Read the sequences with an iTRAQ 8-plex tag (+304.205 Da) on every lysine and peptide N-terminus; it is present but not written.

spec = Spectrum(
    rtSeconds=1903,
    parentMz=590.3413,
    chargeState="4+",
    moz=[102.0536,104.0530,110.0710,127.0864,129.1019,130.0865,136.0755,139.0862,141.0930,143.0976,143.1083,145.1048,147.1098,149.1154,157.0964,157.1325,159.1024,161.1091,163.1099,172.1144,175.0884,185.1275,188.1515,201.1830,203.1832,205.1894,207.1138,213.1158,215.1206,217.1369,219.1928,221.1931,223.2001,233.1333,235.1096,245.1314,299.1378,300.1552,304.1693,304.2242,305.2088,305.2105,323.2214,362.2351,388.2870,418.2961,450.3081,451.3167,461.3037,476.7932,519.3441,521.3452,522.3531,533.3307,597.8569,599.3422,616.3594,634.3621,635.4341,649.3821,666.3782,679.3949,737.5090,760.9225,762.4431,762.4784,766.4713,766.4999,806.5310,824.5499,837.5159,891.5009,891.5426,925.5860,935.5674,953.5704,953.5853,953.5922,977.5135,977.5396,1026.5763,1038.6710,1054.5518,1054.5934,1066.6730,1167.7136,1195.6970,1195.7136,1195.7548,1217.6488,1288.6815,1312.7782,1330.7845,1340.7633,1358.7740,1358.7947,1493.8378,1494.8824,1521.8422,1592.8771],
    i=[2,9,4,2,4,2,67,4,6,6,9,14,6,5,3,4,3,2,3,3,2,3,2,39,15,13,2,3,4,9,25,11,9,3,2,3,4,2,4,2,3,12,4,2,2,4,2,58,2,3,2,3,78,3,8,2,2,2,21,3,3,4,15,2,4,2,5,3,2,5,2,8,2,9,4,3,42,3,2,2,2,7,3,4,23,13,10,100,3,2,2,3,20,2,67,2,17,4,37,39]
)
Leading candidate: KSEIEYYAMLAK
Conf.: 99%
Alternative assignments: none
PTMs: only the fixed ones; Calculated monoisotopic mass: 2357.3433 Da; Mass error: -3.0 ppm; Explained intensity: 67%; Backbone bonds with an ion: 11 of 11; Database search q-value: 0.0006; Organism: Felis catus; Observed mass: 2357.336 Da
Marked peaks:
102.0536,imm E
104.0530,imm M
136.0755,imm Y
157.1325,LA-CO internal
185.1275,LA internal
217.1369,ML-CO internal
245.1314,ML internal
305.2105,intact tag
451.3167,y1
522.3531,y2
635.4341,y3
737.5090,b1
766.4713,y4
806.5310,b2-H2O
824.5499,b2
837.5159,y5
925.5860,a3
935.5674,b3-H2O
953.5853,b3
1038.6710,a4
1066.6730,b4
1167.7136,a5
1195.7136,b5
1330.7845,a6
1340.7633,b6-H2O
1358.7740,b6
1493.8378,a7
1521.8422,b7
1592.8771,b8

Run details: Sample from Felis catus. Experimental condition: time: 7 days post-infection. The digest was prepared with trypsin. These spectra were measured on TripleTOF 5600.